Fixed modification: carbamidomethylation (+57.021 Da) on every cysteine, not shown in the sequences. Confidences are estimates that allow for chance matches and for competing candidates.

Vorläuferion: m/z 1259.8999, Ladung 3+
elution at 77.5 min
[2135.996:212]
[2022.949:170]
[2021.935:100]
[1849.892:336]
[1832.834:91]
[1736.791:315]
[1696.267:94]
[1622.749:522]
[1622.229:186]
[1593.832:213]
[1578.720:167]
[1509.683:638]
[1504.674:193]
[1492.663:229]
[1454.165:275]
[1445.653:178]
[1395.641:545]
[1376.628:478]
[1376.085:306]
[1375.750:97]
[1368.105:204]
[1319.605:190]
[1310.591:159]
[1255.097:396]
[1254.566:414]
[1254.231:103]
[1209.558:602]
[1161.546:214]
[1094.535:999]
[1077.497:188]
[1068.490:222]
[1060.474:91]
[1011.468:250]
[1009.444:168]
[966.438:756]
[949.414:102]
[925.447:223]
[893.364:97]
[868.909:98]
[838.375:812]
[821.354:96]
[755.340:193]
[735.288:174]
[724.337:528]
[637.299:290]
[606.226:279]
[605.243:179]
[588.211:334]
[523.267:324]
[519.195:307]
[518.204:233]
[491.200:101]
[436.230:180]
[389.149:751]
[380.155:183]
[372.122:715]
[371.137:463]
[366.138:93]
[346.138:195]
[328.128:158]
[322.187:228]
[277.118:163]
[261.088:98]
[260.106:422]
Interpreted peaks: 260.106 = b2 | 261.088 = int. ME | 277.118 = int. EF | 322.187 = y2 | 371.137 = b3-H2O | 372.122 = b3-NH3 | 389.149 = b3 | 436.230 = y3 | 518.204 = b4-H2O | 519.195 = b4-NH3 | 523.267 = y4 | 605.243 = b5-H2O | 606.226 = b5-NH3 | 637.299 = y5 | 724.337 = y6 | 755.340 = y12(2+) | 821.354 = y7-NH3 | 838.375 = y7 | 868.909 = y14(2+) | 925.447 = y15(2+) | 949.414 = y8-NH3 | 966.438 = y8 | 1009.444 = b9-H2O | 1011.468 = y17(2+) | 1068.490 = y18(2+) | 1077.497 = y9-NH3 | 1094.535 = y9 | 1161.546 = y20(2+) | 1209.558 = y10 | 1254.231 = prec-NH3(3+) | 1254.566 = y22(2+) | 1310.591 = y23-NH3(2+) | 1395.641 = y11 | 1445.653 = y26-NH3(2+) | 1454.165 = y26(2+) | 1492.663 = y12-NH3 | 1504.674 = y27(2+) | 1509.683 = y12 | 1622.749 = y13 | 1736.791 = y14 | 1849.892 = y15 | 2021.935 = y17 | 2022.949 = y17 13C | 2135.996 = y18
Top candidate: QMEFSFTGVNEGESVNGDLNLNWDKQNSNSNFR
Certainty: secure
Close rivals: none close
Modified residues: none; Mass error: +0.5 ppm; Matched intensity: 79%; Bond coverage: 22 of 32; Source protein: VWFD domain-containing protein (DPMN_105036, A0A9D4H8U5); Precursor neutral mass: 3776.678 Da

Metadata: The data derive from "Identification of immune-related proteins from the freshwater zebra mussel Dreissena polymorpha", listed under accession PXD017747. Sample source (organism): Dreissena polymorpha. Proteolysis was carried out with trypsin. Data acquired on Q Exactive HF.